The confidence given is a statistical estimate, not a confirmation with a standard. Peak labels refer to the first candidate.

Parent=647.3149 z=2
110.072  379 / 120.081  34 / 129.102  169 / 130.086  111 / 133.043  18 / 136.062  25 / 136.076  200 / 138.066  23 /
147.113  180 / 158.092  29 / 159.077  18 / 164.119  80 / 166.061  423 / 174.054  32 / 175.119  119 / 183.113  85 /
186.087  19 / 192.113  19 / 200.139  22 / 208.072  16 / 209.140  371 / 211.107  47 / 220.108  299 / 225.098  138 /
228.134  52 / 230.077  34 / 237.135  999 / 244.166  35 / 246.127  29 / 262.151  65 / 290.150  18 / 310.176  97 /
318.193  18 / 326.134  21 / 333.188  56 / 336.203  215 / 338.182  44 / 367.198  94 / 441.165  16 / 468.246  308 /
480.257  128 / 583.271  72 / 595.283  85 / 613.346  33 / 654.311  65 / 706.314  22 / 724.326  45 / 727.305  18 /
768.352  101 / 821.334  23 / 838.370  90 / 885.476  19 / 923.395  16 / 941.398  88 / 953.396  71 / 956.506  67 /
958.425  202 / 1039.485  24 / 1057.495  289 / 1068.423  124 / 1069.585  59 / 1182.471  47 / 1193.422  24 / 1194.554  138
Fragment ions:
y1: 147.113
y2: 310.176
y3: 367.198
y4: 468.246
y5: 583.271
y6: 654.311
y7: 768.352
y8: 958.425
y9: 1057.495
y10: 1194.554
b2: 237.135
b3: 336.203
y1-H2O: 129.102
y1-NH3: 130.086
y8-NH3: 941.398
y9-H2O: 1039.485
b3-H2O: 318.193
a2: 209.140
int NA-CO: 158.092
int TG: 159.077
int NA: 186.087
int VW[Trp->Kynurenin]: 290.150
imm. H: 110.072
imm. Y: 136.076
Candidate sequences: {"VHVW[Trp->Kynurenin]NADTGYK": "90%"}
Formula: C58H84N16O18; Calculated mass: 1292.6150 Da; Precursor error: +0.2 ppm; Intensity explained: 62%; Cleavages seen: 10 of 10; Measured neutral mass: 1292.615 Da

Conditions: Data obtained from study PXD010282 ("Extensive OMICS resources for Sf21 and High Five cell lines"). Organisms in this study: Spodoptera frugiperda and Trichoplusia ni. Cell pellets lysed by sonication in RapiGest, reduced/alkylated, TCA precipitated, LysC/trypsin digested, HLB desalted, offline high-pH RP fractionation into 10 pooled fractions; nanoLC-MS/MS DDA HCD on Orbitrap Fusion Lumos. Sample conditions: strain: Sf21; material: cells; extract: tryptic peptides, high pH reversed-phase prefractionated; method: MaxQuant Andromeda peak list, HCD FTMS. Protein cleavage by trypsin. Charge deconvolution was applied to those fragments whose charge was readable.